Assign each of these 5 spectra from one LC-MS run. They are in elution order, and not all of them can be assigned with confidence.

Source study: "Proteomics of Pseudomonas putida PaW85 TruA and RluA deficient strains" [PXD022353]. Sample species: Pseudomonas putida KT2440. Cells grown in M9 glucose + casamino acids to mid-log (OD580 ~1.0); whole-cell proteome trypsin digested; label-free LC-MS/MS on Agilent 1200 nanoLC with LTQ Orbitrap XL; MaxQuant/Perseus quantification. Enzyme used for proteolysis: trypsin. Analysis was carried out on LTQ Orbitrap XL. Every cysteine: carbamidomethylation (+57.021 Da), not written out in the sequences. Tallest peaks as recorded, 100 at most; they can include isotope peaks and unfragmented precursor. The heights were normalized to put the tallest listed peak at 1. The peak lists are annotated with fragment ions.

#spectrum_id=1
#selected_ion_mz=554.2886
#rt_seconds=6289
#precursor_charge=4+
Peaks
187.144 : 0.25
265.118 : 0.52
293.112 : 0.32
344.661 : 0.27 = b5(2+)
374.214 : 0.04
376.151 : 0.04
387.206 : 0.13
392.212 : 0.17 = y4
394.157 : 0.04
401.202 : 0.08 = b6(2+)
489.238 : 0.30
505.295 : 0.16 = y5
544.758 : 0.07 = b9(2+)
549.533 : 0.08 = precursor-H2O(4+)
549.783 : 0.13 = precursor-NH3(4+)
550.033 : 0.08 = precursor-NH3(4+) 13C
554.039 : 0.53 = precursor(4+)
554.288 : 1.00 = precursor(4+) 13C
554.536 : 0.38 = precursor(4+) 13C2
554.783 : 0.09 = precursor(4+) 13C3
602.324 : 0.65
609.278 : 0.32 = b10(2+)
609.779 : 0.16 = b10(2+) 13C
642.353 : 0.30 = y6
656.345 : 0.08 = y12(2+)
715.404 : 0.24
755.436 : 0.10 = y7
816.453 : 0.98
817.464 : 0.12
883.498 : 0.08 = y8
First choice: CKRQDLTGEEIQLHLSTGK with an M+1 precursor
How sure: strong
Runners-up: none found

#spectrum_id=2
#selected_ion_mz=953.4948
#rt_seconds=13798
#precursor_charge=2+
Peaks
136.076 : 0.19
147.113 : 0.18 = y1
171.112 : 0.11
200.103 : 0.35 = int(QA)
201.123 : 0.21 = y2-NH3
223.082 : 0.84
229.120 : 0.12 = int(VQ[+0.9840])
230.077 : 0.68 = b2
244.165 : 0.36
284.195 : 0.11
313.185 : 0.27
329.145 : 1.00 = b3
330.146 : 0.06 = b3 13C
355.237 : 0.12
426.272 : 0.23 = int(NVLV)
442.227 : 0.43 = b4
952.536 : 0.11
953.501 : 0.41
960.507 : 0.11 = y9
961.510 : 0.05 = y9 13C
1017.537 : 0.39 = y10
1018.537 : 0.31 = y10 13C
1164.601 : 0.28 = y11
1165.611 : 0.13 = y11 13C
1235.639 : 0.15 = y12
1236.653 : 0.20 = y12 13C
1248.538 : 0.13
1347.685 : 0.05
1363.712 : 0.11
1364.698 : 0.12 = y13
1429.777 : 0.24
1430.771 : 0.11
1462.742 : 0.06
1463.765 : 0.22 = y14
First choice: DNVLVQ[+0.9840]AFGPQAADLFAK with an M+1 precursor
How sure: moderate
Runners-up: DNVLVQAFGPQAADLFAK with an M+2 precursor (very weak)

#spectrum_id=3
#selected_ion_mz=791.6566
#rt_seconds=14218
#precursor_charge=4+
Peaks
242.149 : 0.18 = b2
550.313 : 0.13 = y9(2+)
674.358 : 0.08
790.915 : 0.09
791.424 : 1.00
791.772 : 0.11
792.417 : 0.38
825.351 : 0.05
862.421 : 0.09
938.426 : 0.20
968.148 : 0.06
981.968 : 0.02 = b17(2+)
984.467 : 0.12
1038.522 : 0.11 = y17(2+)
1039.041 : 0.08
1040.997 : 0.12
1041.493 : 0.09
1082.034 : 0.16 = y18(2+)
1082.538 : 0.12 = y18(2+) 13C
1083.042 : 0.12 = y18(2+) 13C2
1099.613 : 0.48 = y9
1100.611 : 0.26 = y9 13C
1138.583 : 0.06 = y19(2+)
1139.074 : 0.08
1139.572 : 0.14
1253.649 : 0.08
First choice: LQQSSIDIISLECHNSHVPMDLLELIR with an M+3 precursor
How sure: very weak
Runners-up: LQQSSIDIISLECHNSHVPMDLIELIR with an M+3 precursor (very weak); LQQ[+0.9840]SSIDIISLECHNSHVPMDLLELIR with an M+2 precursor (very weak)

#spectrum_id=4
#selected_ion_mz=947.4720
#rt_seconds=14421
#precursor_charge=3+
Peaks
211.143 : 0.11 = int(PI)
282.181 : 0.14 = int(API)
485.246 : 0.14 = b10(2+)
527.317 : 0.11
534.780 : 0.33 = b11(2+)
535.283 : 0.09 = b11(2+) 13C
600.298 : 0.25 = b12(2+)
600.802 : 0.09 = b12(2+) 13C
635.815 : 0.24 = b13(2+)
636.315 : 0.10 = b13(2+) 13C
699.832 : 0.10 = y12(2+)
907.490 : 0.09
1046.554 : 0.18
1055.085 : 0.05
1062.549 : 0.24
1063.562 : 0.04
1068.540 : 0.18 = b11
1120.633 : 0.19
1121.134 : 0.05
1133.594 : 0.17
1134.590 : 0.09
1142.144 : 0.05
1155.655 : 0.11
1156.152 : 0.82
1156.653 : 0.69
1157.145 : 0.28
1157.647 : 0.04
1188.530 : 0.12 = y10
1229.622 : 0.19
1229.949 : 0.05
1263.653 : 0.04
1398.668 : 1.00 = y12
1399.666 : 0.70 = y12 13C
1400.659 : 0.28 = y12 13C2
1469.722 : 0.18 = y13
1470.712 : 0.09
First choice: VADAAMKNPAVMAVAPITEMEGMLSYK with an M+2 precursor
How sure: strong
Runners-up: none found

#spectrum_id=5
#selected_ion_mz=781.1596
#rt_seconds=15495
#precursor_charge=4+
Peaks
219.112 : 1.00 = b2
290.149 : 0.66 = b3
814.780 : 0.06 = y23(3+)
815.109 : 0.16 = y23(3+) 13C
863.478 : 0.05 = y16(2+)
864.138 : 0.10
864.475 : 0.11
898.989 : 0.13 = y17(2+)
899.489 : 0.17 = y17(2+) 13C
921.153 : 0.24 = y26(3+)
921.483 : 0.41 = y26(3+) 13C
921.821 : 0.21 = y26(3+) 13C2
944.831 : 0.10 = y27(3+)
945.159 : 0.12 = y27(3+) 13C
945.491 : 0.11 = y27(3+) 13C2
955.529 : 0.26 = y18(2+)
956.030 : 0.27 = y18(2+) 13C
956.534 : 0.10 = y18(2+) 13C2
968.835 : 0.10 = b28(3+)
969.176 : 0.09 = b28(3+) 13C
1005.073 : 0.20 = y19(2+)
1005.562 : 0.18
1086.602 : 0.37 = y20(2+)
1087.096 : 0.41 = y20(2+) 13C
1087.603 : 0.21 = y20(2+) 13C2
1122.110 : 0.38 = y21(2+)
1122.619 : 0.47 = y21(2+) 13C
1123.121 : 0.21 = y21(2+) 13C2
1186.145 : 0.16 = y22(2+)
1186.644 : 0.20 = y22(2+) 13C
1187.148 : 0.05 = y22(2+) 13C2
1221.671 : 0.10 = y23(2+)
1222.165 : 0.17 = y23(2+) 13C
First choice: FAAAGDFAQAYVIAHEIGHHVQTLLGVSAK
How sure: weak
Runners-up: FAAAGDFAQAYVIAHEVGHHVQTLLGISAK (weak)